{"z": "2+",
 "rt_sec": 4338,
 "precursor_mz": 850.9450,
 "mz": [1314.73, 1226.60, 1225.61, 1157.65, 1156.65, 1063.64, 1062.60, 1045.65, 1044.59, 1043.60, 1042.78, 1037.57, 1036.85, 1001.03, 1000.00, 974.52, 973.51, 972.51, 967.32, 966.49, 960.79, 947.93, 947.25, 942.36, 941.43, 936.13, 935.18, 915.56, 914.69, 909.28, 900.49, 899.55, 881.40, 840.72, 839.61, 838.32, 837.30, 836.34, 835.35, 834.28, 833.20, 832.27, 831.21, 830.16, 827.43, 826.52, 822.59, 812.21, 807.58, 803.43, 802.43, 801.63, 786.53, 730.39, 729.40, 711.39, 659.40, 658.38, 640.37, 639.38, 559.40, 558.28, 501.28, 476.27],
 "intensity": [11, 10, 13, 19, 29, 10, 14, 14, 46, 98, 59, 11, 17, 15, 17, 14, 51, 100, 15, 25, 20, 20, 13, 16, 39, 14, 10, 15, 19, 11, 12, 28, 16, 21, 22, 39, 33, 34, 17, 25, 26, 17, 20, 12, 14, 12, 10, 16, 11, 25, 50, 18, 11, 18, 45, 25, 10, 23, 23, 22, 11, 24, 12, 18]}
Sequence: VTGESALAGIYYSLEK
Certainty: 0.99
PTMs: none
Precursor mass error: +5.0 ppm
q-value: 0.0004
Precursor neutral mass: 1699.875 Da
Residues whose order the peaks leave open: T2-E4, S5-A6, S13-K16
Peaks accounted for:
mz,ion
972.51,y8
1043.60,y9
973.51,y8 M+1
802.43,y6
1044.59,y9 M+1
729.40,b8
1156.65,y10
899.55,b10
711.39,b8-H2O
803.43,y6 M+1
640.37,b7-H2O
658.38,b7
639.38,y5
1157.65,y10 M+1
730.39,b8 M+1
476.27,y4
801.63,y15(2+)
1062.60,b11
1225.61,b12
900.49,b10 M+1
786.53,b9
1314.73,y12
1063.64,b11 M+1
659.40,b7 M+1
1226.60,b12 M+1

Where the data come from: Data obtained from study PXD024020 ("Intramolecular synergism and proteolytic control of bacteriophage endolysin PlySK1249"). The study's record names Streptococcus agalactiae FSL S3-026 and Streptococcus dysgalactiae subsp. equisimilis SK1249. Protease used: trypsin. Expect fragment mass errors of up to 0.5 m/z.